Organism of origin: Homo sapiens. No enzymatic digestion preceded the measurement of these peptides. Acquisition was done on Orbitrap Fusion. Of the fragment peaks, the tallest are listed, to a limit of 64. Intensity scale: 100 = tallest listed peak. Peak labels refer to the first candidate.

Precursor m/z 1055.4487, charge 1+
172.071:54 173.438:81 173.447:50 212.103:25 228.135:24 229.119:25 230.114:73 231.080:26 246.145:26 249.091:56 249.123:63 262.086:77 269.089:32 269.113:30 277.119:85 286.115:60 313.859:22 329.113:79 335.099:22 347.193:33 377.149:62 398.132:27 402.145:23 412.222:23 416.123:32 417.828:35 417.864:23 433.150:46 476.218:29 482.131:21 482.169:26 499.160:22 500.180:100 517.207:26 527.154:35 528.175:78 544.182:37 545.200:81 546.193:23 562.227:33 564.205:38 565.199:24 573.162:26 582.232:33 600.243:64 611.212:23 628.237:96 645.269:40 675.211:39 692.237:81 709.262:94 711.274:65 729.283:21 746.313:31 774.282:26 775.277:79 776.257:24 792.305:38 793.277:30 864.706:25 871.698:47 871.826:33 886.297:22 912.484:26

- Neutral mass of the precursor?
  In daltons, 1054.441, from (m/z − 1.00728) × 1.

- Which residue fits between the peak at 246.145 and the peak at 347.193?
  Measured gap 101.048 versus residue mass 101.048: a match to threonine (T).

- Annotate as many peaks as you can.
  228.135 = y2-H2O+, 246.145 = y2+, 249.123 = a2+, 277.119 = b2+, 286.115 = int. NGN, 347.193 = y3+, 377.149 = int. M(ox)TQ, 433.150 = int. NGNM(ox), 476.218 = y4-H2O+, 545.200 = b5-NH3+, 562.227 = b5+, 692.237 = b6-NH3+, 709.262 = b6+, 746.313 = b7-CH4SO+, 792.305 = b7-H2O+, 793.277 = b7-NH3+

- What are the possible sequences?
  FENGNM(ox)TQV (high, 99%)

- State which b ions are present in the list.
  b2, b5 and b6.

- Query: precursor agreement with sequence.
  That is an error of +2.3 ppm, since the calculated m/z is 1055.4462.